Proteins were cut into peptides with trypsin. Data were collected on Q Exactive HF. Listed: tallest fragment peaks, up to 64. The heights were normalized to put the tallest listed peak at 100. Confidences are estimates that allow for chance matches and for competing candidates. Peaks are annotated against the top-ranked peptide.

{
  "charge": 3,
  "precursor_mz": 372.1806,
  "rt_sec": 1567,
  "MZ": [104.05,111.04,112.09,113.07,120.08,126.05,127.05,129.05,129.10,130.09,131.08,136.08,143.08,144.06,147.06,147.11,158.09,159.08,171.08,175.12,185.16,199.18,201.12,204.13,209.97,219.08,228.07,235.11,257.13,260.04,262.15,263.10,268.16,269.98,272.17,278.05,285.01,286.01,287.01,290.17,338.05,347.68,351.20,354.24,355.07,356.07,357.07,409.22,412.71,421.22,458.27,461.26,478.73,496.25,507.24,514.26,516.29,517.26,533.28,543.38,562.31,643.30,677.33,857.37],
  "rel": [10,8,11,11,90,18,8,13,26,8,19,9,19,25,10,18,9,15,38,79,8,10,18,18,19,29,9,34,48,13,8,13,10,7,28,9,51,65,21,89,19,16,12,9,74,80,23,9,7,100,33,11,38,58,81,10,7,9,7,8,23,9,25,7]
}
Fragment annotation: y1 +R 175.12; y4(2+) +TFR 290.17; y5(2+) +D 347.68; y6(2+) +F 421.22; y7(2+) +D 478.73; y8(2+) +G 507.24; b2 +TG 159.08; y1-17 158.09; y3-17 461.26; y4-17 562.31; y5-17 677.33; y6-17(2+) 412.71; a2 131.08; imm. R-17 112.09; imm. F 120.08
Assignment: TGDFDTFRR, 99%
Formula: C48H71N15O16; Theoretical neutral mass: 1113.5203 Da; Intensity explained: 38%; Bonds covered: 6 of 8; Neutral mass: 1113.520 Da